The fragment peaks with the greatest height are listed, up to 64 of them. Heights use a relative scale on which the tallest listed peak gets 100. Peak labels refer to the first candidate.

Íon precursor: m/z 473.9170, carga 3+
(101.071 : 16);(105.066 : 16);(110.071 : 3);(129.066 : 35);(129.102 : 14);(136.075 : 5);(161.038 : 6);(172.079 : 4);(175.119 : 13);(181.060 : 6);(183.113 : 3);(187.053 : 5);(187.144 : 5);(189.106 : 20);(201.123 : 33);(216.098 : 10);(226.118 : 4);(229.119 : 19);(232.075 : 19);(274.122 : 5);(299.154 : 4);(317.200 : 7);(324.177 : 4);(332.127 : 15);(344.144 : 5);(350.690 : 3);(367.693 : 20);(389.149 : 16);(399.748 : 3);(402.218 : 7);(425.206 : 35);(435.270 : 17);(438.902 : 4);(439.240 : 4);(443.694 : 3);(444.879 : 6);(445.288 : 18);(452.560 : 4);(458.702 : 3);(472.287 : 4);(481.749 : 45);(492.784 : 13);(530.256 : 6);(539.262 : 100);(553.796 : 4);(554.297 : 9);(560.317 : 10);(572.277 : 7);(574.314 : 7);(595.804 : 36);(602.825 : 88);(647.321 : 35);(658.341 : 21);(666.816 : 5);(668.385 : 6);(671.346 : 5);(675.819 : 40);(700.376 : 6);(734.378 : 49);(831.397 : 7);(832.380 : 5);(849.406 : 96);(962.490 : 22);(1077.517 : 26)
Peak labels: [(175.119, "y1 +R"), (472.287, "y4 +PVT"), (399.748, "y7++ +LGR"), (435.270, "y8++ +A"), (492.784, "y9++ +D"), (574.314, "y10++ +Y"), (602.825, "y11++ +G"), (402.218, "y11+++"), (216.098, "b2 +SQ"), (668.385, "y6-NH3"), (658.341, "y12-NH3++"), (101.071, "Imm-Q"), (136.075, "Imm-Y")]
Sequences that fit:
- SQGYDALGRPVTR	near certain
Modified residues: none; Chemical formula: C60H98N20O20; Calculated monoisotopic mass: 1418.7266 Da; Error: +1.8 ppm; Bonds covered: 7 of 12; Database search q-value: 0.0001; Residues the ladder does not order: S1-Q2, L7-R9, P10-T12
Likely interfering peptide: AGCLDIDSSDKAAR/3 at m/z 474.56, with b2 129.066, b3 232.075, y4 445.288, y5 560.317, y7 734.378, y8 849.406, y9 962.490, y10 1077.517

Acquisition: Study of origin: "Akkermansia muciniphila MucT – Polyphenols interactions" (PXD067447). The biological material was derived from Akkermansia muciniphila ATCC BAA-835. Experimental condition: strain: MucT (ATCC BAA-835); material: cells; medium: basal medium; treatment: vehicle control; time: 12 h. The proteins had been digested by trypsin. Mass spectrometer: Orbitrap Exploris 480. Fragmentation method: HCD.